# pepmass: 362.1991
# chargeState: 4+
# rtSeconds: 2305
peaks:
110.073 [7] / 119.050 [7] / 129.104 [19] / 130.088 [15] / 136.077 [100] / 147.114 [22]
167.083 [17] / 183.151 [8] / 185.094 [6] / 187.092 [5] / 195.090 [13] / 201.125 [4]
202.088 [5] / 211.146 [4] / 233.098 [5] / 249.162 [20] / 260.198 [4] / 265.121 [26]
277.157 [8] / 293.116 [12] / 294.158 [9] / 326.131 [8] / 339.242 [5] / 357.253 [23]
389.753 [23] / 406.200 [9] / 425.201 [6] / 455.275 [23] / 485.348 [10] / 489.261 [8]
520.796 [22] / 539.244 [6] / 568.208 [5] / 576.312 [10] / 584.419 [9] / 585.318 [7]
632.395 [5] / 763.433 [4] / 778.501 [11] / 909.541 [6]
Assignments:
147.114 y1 +K
260.198 y2 +I
357.253 y3 +P
485.348 y4 +K
584.419 y5 +V
778.501 y7 +GH
389.753 y7(2+)
909.541 y8 +M
455.275 y8(2+)
520.796 y9(2+) +M
585.318 y10(2+) +E
277.157 b2 +IY
406.200 b3 +E
129.104 y1-H2O
130.088 y1-NH3
339.242 y3-H2O
576.312 y10-H2O(2+)
249.162 a2
183.151 PI-CO internal
195.090 GH internal
211.146 PI internal
265.121 YE-CO internal
293.116 YE internal
294.158 GHV internal
326.131 MGH internal
425.201 MGHV internal
110.073 imm(H)
136.077 imm(Y)
Candidate peptides:
- IYEMMGHVKPIK (99%)
Mods: none
Calculated monoisotopic mass: 1444.7571 Da
Taxon: Homo sapiens
Order taken from the database: I1-Y2, G6-H7

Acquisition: Biological source: Homo sapiens. enzyme=trypsin. For these spectra the fragmentation method was HCD.